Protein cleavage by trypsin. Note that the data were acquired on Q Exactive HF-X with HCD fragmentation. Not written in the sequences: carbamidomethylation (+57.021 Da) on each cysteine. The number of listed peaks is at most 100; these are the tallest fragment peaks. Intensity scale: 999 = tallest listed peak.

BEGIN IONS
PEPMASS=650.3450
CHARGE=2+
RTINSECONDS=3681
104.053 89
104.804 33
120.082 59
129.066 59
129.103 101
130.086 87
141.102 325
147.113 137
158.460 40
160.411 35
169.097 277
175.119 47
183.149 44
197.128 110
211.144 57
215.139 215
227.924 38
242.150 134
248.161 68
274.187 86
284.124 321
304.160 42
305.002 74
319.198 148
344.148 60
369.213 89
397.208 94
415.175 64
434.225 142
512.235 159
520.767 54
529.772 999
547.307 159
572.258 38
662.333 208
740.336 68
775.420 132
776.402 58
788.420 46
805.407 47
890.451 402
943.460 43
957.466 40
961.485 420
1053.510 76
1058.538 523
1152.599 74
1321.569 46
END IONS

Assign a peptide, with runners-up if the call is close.
  AGLPADIDIDATK (0.99)

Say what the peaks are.
  129.066 b2
  129.103 y1-H2O
  130.086 y1-NH3
  141.102 internal-PA-CO
  147.113 y1
  169.097 internal-PA
  183.149 internal-LP-CO
  211.144 internal-LP
  242.150 b3
  248.161 y2
  284.124 internal-PAD
  319.198 y3
  344.148 internal-DID
  397.208 internal-LPAD
  434.225 y4
  512.235 internal-PADID
  520.767 y10-H2O++
  529.772 y10++
  547.307 y5
  662.333 y6
  775.420 y7
  890.451 y8
  961.485 y9
  1058.538 y10

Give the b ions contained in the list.
b2 and b3.